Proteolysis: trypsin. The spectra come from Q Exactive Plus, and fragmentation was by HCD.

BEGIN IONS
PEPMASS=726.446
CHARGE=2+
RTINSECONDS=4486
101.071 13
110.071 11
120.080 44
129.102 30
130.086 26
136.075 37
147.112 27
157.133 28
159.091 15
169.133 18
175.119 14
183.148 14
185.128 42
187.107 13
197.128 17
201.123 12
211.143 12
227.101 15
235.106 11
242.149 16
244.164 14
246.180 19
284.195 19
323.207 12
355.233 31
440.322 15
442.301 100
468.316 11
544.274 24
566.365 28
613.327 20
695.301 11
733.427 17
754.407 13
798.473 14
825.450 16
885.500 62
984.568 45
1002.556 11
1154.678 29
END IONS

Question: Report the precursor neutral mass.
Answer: Neutral mass: 1450.877 Da; formula: (m/z − 1.00728) × 2.

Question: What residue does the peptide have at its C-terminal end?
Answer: K (lysine).

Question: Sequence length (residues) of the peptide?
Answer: The peptide has 14 residues.

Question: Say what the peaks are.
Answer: {"147.11": "y1+", "246.18": "y2+", "442.30": "y4+", "798.47": "y7+", "885.50": "y8+", "984.57": "y9+", "1154.68": "y11+", "185.13": "b2+", "355.23": "b4+", "468.32": "b5+", "129.10": "y1-H2O+", "130.09": "y1-NH3+", "157.13": "a2+", "440.32": "a5+", "169.13": "internal PV-CO", "183.15": "internal IP-CO", "187.11": "internal VS", "197.13": "internal PV", "211.14": "internal IP", "242.15": "internal QI", "284.20": "internal LLG", "101.07": "imm Q"}

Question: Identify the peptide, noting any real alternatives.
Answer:
1. ALLGLVSDQIPVVK - very high, 99%